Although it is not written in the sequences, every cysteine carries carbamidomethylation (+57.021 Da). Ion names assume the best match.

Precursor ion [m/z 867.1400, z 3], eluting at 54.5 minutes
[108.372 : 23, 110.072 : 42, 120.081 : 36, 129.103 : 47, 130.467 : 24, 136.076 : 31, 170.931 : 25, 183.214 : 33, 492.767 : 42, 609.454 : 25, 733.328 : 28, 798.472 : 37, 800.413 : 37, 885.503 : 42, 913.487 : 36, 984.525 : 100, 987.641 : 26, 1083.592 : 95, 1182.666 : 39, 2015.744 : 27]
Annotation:
798.472  y(7)+
885.503  y(8)+ +S
913.487  b(8)+
984.525  b(9)+ +A
492.767  b(9)++
1083.592  b(10)+ +V
1182.666  b(11)+ +V
129.103  y(1)-H2O+
110.072  immonium H
120.081  immonium F
Rank 1: [Gln->pyro-Glu]-QVIHPNQIAVVQEQFSPSPEKIK
Reliability: 90%
Lower-ranked matches: -
Molecular formula: C118H187N31O35; Error: +6.8 ppm; Explained intensity: 65%; Cleavages seen: 6 of 22; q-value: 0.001; From protein: Citramalyl-CoA lyase, mitochondrial (CLYBL, Q8N0X4); Position in protein: 270-292; Organism: Homo sapiens; Neutral mass: 2598.398 Da; Order not shown by the fragments: Q1-I8, Q12-F15, P17-K23

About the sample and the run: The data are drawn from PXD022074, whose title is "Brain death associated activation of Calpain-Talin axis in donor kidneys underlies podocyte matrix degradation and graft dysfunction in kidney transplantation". Material from Homo sapiens was analysed. Sample conditions: run type: fraction series; material: kidney cortex biopsy, pooled; fraction: gel slice 16. Proteolysis: trypsin. Instrument = Q Exactive HF.